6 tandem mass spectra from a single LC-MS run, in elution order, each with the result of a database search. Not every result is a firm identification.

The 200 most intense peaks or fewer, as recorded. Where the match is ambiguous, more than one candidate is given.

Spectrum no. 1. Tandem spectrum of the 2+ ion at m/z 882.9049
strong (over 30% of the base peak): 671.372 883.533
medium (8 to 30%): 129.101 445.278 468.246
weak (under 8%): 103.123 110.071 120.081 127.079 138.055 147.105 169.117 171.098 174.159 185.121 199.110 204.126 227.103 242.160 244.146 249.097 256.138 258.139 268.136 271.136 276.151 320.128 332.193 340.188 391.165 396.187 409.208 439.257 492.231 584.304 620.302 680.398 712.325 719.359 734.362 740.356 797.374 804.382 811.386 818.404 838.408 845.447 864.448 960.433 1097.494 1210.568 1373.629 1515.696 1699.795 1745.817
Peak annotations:
276.151,y2 +EK
492.231,y4 +SE
797.374,y7 +YAA
960.433,y8 +Y
1097.494,y9 +H
1210.568,y10 +L
1373.629,y11 +Y
1515.696,y13 +AA
320.128,b3 +TM(ox)A
391.165,b4 +A
804.382,b7 +YLH
129.101,y1-H2O
110.071,imm. H
What it could be: {"TM(ox)AAYLHYYAASEEK with an M+1 precursor": 0.90}
Elemental formula: C79H114N18O26S | Theoretical neutral mass: 1762.7872 Da

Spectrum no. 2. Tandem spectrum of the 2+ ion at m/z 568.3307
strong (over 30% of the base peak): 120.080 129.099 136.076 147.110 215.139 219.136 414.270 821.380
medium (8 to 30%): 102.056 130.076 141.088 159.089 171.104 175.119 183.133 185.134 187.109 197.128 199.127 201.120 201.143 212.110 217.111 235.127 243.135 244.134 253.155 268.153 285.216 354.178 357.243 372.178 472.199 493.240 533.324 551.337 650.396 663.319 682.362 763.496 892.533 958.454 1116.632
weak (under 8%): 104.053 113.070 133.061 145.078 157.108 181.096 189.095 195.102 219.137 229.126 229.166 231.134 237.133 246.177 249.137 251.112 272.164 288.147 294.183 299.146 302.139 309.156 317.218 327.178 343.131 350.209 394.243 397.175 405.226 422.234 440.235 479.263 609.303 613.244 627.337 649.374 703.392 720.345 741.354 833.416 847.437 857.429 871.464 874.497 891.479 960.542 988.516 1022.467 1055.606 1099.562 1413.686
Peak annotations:
246.177,y2 +VK
317.218,y3 +A
414.270,y4 +P
551.337,y5 +H
650.396,y6 +V
763.496,y7 +I
892.533,y8 +E
243.135,b2 +EL
372.178,b3 +E
703.392,b6-H2O
871.464,b8-H2O
102.056,a1
215.139,a2
405.226,internal-VHPA
479.263,internal-EIVH
What it could be: {"ELEIVHPAVK with an M+1 precursor": 0.99}
Elemental formula: C52H87N13O15 | Theoretical neutral mass: 1133.6445 Da

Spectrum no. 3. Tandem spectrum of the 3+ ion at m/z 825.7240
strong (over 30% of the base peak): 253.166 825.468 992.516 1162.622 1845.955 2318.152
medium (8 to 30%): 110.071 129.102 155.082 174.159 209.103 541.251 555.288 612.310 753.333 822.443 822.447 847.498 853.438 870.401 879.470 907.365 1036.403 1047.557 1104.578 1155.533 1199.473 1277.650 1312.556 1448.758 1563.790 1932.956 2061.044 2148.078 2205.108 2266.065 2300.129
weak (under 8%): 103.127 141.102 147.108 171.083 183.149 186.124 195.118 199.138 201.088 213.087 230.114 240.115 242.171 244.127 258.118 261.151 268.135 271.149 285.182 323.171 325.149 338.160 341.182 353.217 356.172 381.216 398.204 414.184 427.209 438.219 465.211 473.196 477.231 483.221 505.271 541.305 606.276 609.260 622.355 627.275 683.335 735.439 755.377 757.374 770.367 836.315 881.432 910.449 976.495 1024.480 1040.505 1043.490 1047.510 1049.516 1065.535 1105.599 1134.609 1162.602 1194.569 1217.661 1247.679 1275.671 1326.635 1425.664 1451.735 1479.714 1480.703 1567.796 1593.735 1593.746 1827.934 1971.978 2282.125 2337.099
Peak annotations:
261.151,y2 +NK
477.231,y4 +SE
606.276,y5 +E
836.315,y7 +DD
907.365,y8 +A
1036.403,y9 +E
1199.473,y10 +Y
1312.556,y11 +I
1593.735,y14 +PAL
1024.480,y18 2+
2266.065,y20 +FA
2337.099,y21 +A
209.103,b2 +HA
356.172,b3 +F
427.209,b4 +A
541.251,b5 +N
753.333,b7 +PD
881.432,b8 +K
1049.516,b10 +PA
1162.602,b11 +L
1275.671,b12 +I
1567.796,b14 +YE
129.102,y1-H2O
244.127,y2-NH3
230.114,y4-H2O 2+
338.160,b3-H2O
1155.533,b21-H2O 2+
853.438,a8
1134.609,a11
341.182,internal-PDK
622.355,internal-PDKPAL
110.071,imm. H
What it could be: {"HAFANPDKPALIYEADDESENK with an M+1 precursor": 0.99}
Elemental formula: C108H160N28O39 | Theoretical neutral mass: 2473.1397 Da

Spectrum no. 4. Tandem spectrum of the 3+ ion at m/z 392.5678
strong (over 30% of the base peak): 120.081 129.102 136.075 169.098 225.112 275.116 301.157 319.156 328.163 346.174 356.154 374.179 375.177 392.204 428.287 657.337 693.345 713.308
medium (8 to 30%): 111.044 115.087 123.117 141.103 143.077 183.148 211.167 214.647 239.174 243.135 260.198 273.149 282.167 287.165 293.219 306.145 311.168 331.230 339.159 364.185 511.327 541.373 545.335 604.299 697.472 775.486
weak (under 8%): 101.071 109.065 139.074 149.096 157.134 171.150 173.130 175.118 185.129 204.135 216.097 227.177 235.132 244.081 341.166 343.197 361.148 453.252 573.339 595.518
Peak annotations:
260.198,y2 +LK
331.230,y3 +A
428.287,y4 +P
214.647,y4 2+
541.373,y5 +L
343.197,b4
129.102,y1-H2O
453.252,b5-H2O
115.087,a2
101.071,imm. Q
136.075,imm. Y
What it could be: {"AALSQYLPALK with an M+1 precursor": 0.75}

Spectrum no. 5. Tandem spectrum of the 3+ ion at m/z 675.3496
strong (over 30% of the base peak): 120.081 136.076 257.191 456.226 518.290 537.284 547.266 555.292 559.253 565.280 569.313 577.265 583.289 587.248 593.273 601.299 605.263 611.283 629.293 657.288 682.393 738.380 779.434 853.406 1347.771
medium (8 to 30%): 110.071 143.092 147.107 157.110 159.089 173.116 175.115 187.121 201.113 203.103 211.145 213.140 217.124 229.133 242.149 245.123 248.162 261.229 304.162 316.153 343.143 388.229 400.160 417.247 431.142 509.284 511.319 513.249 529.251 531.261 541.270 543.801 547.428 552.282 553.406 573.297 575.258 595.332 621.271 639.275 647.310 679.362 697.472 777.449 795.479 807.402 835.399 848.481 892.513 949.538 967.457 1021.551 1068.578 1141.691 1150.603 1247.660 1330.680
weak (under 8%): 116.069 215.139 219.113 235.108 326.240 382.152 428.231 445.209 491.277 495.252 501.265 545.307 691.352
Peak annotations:
304.162,y2 +ER
417.247,y3 +I
518.290,y4 +T
738.380,y6 +GY
853.406,y7 +N(deam)
967.457,y8 +N
211.145,b2 +IP
456.226,b4 +MN
569.313,b5 +I
682.393,b6 +L
795.479,b7 +L
157.110,y1-H2O
501.265,y4-NH3
835.399,y7-H2O
552.282,b5-NH3
428.231,a4
343.143,internal-PMN
120.081,imm. F
136.076,imm. Y
What it could be: {"IPMNILLFNNN(deam)GYTIER with an M+1 precursor": 0.90}
Elemental formula: C91H143N23O27S | Theoretical neutral mass: 2022.0244 Da

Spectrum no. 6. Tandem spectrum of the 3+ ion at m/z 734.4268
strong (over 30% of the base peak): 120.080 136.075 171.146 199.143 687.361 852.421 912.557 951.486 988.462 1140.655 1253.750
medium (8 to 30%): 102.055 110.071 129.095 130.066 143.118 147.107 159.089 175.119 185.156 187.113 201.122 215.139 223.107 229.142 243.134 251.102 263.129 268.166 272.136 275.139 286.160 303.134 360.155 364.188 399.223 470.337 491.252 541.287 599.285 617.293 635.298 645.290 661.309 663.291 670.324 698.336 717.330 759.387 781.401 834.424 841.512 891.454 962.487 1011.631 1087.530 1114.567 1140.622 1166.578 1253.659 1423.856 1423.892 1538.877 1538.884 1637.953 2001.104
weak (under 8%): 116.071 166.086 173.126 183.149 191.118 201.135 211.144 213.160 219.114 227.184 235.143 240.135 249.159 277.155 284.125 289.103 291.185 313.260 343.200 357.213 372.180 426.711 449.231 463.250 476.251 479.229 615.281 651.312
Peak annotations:
470.337,y4
841.512,y7 +ENK
912.557,y8 +A
1011.631,y9 +V
1140.655,y10 +E
1253.750,y11 +L
1423.856,y13 +GL
1538.877,y14 +D
1637.953,y15 +V
2001.104,y18 +SYL
199.143,b2 +VV
449.231,b4 +SY
268.166,b3-H2O
364.188,internal-SYL
399.223,internal-DGLL
491.252,internal-YLVD
102.055,imm. E
136.075,imm. Y
What it could be: {"VVSYLVDGLLEVAENKPILK with an M+2 precursor": 0.99}
Elemental formula: C102H171N23O30 | Theoretical neutral mass: 2198.2562 Da

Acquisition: Protein digestion was performed with trypsin.